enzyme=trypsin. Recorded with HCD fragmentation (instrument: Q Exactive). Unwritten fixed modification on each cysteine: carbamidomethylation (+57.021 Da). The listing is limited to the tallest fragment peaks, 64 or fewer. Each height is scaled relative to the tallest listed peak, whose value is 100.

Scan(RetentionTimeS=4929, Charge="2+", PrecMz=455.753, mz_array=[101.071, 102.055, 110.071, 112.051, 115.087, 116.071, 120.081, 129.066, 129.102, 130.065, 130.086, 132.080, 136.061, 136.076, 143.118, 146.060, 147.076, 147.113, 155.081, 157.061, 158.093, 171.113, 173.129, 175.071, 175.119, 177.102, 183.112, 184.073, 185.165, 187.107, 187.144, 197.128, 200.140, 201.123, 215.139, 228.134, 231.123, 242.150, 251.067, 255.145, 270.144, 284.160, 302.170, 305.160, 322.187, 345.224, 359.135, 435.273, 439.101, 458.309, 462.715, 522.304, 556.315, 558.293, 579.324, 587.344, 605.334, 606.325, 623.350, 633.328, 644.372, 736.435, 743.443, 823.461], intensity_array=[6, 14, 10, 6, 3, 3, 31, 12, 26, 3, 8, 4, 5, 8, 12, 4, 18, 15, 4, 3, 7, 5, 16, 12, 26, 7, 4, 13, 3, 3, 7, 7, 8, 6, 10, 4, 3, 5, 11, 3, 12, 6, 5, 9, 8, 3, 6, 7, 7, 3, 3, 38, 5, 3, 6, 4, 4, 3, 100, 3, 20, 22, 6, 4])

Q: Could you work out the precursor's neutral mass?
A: That works out to 909.491 Da: (m/z − 1.00728) × 2.

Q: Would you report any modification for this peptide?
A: No, none to report.

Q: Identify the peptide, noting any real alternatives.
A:
1) SSITSLFR [0.99]

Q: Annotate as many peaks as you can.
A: {"120.081": "immonium F", "147.076": "a2", "157.061": "b2-H2O", "158.093": "y1-NH3", "173.129": "internal-SI-CO", "175.071": "b2", "175.119": "y1", "183.112": "internal-SI-H2O", "187.144": "internal-IT-CO", "197.128": "internal-IT-H2O", "201.123": "internal-SI", "215.139": "internal-IT", "270.144": "b3-H2O", "284.160": "internal-SIT-H2O", "302.170": "internal-SIT", "305.160": "y2-NH3", "322.187": "y2", "435.273": "y3", "522.304": "y4", "605.334": "y5-H2O", "606.325": "y5-NH3", "623.350": "y5", "736.435": "y6", "823.461": "y7"}